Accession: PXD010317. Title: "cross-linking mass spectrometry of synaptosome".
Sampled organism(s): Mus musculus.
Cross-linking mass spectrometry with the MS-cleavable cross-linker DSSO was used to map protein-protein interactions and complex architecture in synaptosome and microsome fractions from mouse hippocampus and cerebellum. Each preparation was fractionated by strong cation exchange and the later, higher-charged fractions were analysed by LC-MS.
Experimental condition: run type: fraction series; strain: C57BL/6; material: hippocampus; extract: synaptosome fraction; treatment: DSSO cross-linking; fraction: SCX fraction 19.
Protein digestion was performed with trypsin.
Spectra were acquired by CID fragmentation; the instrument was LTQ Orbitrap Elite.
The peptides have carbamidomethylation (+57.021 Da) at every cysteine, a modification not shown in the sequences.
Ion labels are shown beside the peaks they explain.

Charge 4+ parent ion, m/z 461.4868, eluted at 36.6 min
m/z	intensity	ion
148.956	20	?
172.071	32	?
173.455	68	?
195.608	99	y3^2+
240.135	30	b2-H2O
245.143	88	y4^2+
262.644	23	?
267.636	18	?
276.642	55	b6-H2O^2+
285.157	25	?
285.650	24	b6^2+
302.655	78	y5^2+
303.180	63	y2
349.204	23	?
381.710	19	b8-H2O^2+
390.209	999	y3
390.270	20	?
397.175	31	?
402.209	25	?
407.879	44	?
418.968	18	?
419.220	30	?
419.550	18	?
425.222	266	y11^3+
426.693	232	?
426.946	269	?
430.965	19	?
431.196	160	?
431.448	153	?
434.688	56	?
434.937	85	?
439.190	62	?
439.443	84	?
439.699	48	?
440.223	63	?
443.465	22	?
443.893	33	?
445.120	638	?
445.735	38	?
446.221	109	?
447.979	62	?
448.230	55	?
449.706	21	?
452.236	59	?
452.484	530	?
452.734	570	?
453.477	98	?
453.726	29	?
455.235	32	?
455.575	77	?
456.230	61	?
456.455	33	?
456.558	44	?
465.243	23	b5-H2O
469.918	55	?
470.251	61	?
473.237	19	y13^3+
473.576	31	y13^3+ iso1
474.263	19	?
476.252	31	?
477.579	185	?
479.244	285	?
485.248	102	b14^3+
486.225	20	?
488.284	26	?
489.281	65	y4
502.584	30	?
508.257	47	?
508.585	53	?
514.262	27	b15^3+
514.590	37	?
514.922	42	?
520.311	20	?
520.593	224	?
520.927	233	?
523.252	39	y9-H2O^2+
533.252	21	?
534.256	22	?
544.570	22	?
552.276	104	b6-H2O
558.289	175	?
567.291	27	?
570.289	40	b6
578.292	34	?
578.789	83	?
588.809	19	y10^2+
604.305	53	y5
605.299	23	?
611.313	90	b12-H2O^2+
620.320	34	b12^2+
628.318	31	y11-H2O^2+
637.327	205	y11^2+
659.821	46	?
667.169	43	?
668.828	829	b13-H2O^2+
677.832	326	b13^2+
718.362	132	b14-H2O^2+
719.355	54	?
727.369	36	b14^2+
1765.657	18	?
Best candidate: EKPAGSPIRSSEDVSQR (prob. 90%)
Molecular formula: C75H127N25O29
Calculated monoisotopic mass: 1841.9232 Da
Intensity explained: 39%
Measured neutral mass: 1841.918 Da
Order not fixed by the main ion series: E1-A4, G5-S6, I8-E12, Q16-R17